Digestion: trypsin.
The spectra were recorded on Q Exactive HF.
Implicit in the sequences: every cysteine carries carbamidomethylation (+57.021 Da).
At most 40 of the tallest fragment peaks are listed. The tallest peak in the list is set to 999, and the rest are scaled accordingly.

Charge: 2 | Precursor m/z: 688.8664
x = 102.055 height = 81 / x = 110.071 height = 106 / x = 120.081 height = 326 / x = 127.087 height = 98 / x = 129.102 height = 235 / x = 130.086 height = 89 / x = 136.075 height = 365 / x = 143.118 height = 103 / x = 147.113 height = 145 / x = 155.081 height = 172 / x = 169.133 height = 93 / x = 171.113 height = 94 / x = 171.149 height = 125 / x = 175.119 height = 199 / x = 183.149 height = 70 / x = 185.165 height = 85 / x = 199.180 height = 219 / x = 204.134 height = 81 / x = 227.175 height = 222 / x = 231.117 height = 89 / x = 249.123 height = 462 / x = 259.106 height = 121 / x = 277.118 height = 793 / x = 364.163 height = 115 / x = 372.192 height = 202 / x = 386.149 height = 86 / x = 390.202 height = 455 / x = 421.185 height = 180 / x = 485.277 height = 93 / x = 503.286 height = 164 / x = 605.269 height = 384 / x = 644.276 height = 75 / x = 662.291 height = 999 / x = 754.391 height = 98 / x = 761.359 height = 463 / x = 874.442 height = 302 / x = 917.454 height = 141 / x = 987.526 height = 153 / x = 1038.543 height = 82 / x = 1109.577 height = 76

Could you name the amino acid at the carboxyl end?
K = lysine.

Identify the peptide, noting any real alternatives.
1. EFIILVGPSGCGK (confidence 99%)

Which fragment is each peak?
662.291 = y7 | 277.118 = b2 | 761.359 = y8 | 249.123 = a2 | 390.202 = b3 | 605.269 = y6 | 120.081 = imm(F) | 874.442 = y9 | 129.102 = y1-18 | 227.175 = internal II | 199.180 = internal II-28 | 372.192 = b3-18 | 421.185 = y4 | 155.081 = internal GP | 503.286 = b4 | 987.526 = y10 | 147.113 = y1 | 259.106 = b2-18 | 364.163 = y3 | 127.087 = internal GP-28 | 485.277 = b4-18 | 130.086 = y1-17 | 204.134 = y2 | 102.055 = a1 | 644.276 = y7-18

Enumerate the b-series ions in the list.
b2, b3 and b4.